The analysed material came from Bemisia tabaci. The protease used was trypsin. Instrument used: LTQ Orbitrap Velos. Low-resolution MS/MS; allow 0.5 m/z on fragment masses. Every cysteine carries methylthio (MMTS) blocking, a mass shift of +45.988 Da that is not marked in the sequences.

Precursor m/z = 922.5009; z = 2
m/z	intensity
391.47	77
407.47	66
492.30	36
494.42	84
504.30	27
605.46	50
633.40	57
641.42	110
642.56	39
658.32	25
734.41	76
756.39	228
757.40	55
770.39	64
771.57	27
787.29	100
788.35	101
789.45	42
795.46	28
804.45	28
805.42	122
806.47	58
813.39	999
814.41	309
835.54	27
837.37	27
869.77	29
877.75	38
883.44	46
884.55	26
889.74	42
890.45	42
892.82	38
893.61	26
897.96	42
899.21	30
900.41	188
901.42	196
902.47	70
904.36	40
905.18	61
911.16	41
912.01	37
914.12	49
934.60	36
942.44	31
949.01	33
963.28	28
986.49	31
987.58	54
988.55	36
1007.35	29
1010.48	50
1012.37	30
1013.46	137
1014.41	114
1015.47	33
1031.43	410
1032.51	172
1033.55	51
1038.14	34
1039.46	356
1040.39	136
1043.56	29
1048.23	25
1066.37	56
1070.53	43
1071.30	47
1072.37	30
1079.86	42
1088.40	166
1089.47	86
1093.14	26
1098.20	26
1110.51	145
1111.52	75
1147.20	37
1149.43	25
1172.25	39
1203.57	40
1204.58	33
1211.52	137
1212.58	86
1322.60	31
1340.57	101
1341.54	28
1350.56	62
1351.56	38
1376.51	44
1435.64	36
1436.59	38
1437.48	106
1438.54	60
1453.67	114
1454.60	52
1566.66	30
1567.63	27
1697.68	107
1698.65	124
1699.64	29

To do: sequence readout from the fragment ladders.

The precursor at m/z 922.5009 with charge 2+ has a neutral mass of 1842.987 Da.

y series | from C-terminus | start H2O + H+ (19.018):
y? 494.42: +475.40 = a stretch of undetermined residues
y? 641.42: +147.00 = F
y? 756.39: +114.97 = D
y? 813.39: +57.00 = G
y? 1039.46: +226.07 = maybe E + P, or L/I + L/I; order not shown
y? 1110.51: +71.05 = A
y? 1211.52: +101.01 = T
y? 1340.57: +129.05 = E
y? 1453.67: +113.10 = L/I
The last y ion falls 390.32 short of MH+, which corresponds to a stretch of undetermined residues

b series, read from the N-terminus, starting from a proton (1.007):
b? 504.30: +503.29 = a stretch of undetermined residues
b? 633.40: +129.10 = E
b? 734.41: +101.01 = T
b? 805.42: +71.01 = A
b? 1031.43: +226.01 = maybe E + P, or L/I + L/I; order not shown
b? 1088.40: +56.97 = G
b? 1203.57: +115.17 = D
b? 1350.56: +146.99 = F
b? 1437.48: +86.92 = S
b? 1697.68: +260.20 = maybe E + M, or F + L/I, or L/I + M(+15.99), or P + Y; order not shown
What is left from the last b ion to MH+ less water: 128.30 = K/Q

So far the sequence reads <390.32>LETA<226.01>GDFS<260.20>(K/Q), with masses in place of the unread parts. Mass does not tell L from I, so L stands for either.

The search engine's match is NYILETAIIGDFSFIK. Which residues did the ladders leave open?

NYI accounts for the 390.32 gap (calc. 390.190).
II accounts for the 226.01 gap (calc. 226.168).
FI accounts for the 260.20 gap (calc. 260.152).
Total: 1842.977 Da calculated, 1842.987 Da from the precursor.

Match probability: 90%
Interpreted peaks:
| m/z | ion |
|---|---|
| 813.39 | y7 |
| 1031.43 | b9 |
| 1039.46 | y9 |
| 814.41 | y7 M+1 |
| 756.39 | y6 |
| 901.42 | b8-NH3 |
| 900.41 | b8-H2O |
| 1032.51 | b9 M+1 |
| 1088.40 | b10 |
| 1110.51 | y10 |
| 1013.46 | b9-H2O |
| 1211.52 | y11 |
| 1040.39 | y9 M+1 |
| 1698.65 | b15 M+1 |
| 805.42 | b7 |
| 1453.67 | y13 |
| 641.42 | y5 |
| 1697.68 | b15 |
| 1437.48 | b13 |
| 1340.57 | y12 |
| 788.35 | b7-NH3 |
| 787.29 | b7-H2O |
| 1089.47 | b10 M+1 |
| 1212.58 | y11 M+1 |
| 494.42 | y4 |
| 734.41 | b6 |
| 1111.52 | y10 M+1 |
| 902.47 | b8-NH3 M+1 |
| 1350.56 | b12 |
| 1438.54 | b13 M+1 |
| 806.47 | b7 M+1 |
| 633.40 | b5 |
| 757.40 | y6 M+1 |
| 1454.60 | y13 M+1 |
| 1070.53 | b10-H2O |
| 789.45 | b7-NH3 M+1 |
| 1203.57 | b11 |
| 642.56 | y5 M+1 |
| 1351.56 | b12 M+1 |
| 1436.59 | y13-NH3 |
| 1435.64 | y13-H2O |
| 1204.58 | b11 M+1 |
| 1341.54 | y12 M+1 |
| 504.30 | b4 |